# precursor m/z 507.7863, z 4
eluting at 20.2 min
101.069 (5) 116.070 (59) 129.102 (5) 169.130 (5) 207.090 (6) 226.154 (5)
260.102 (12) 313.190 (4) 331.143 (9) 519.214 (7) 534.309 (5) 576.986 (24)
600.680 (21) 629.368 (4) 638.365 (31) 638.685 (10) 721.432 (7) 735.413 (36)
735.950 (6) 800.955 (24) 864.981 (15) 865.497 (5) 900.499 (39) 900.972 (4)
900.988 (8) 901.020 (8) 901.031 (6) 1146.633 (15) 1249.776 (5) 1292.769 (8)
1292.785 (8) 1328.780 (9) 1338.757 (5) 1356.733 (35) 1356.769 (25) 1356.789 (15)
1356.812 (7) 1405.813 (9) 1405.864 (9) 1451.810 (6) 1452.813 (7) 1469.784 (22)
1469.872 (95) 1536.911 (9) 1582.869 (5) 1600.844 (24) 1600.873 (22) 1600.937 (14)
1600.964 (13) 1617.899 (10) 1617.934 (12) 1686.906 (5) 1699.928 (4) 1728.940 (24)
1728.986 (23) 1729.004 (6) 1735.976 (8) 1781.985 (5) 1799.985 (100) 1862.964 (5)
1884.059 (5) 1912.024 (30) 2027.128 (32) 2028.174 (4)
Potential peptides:
* KPVSKMRM(ox)ATPLLMQALP - 50%
* KPVSKM(ox)RMATPLLMQALP - 40%
Same sequence; the site is what is uncertain.
Measured neutral mass: 2027.116 Da
Annotation for the first candidate: b16 at 1799.985; b13 at 1469.872; y1 at 116.070; b16++ at 900.499; b13++ at 735.413; b12 at 1356.733; b17+++ at 638.365; b14++ at 800.955; b15 at 1728.940; b15+++ at 576.986; b14 at 1600.873; b16+++ at 600.680; b15++ at 864.981; b10 at 1146.633; b13-CH4SO at 1405.864; a12 at 1328.780; int MQA at 331.143; b14-CH4SO at 1536.911; b12-CH4SO at 1292.769; b16++ isotope at 900.988; b16-CH4SO at 1735.976; b13-NH3 at 1452.813; b13-H2O at 1451.810; Imm-Q at 101.069; b12-H2O at 1338.757; b16-H2O at 1781.985; y8-NH3 at 865.497; y15-NH3 at 1686.906; b14+++ at 534.309; b14-H2O at 1582.869; b2 at 226.154; int QAL at 313.190

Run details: Derived from Homo sapiens. The sample: run type: fraction series; strain: IHW09023; material: HLA-homozygous B lymphoblastoid cells; medium: RPMI with 15% fetal bovine serum and sodium pyruvate; extract: HLA-DQ-bound peptides (SPVL3 antibody affinity eluate); fraction: RP-HPLC fraction 24. There was no protease digestion in this experiment. Spectra from TripleTOF 5600.